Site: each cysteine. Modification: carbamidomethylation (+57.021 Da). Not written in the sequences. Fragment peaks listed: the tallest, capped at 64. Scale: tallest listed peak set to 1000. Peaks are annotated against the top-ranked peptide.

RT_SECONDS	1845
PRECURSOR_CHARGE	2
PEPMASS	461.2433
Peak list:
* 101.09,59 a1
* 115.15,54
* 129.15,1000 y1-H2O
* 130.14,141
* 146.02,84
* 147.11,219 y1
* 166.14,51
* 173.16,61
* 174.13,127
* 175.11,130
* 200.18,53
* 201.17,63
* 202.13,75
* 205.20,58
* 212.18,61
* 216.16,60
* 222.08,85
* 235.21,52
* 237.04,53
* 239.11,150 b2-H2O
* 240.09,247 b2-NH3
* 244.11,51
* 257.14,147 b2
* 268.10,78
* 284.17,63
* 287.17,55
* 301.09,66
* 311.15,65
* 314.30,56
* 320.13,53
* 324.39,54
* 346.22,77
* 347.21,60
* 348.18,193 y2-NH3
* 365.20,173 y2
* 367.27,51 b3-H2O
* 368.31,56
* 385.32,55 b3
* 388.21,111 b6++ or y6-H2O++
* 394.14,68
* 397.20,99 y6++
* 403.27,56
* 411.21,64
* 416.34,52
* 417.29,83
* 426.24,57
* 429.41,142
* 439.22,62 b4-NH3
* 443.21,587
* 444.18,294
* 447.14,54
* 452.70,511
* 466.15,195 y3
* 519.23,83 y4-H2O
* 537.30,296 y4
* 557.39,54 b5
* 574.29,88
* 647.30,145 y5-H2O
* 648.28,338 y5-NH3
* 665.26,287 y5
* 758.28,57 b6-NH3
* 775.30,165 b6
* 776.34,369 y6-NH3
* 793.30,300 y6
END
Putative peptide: KQQATW(+31.99)K
Est. probability: 0.90
Modifications: dioxidation on W6; Monoisotopic mass: 920.4716 Da; Precursor mass error: +0.5 ppm; Precursor neutral mass: 920.472 Da; Stretches of unproven order: none

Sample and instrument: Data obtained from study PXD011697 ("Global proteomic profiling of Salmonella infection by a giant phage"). Derived from Salmonella phage SPN3US. Recorded for this sample: material: cells; medium: M9CA medium with glucose. The digest was prepared with trypsin. Instrument of acquisition: Orbitrap Fusion Lumos. The fragment scans are low resolution (about ±0.5 m/z).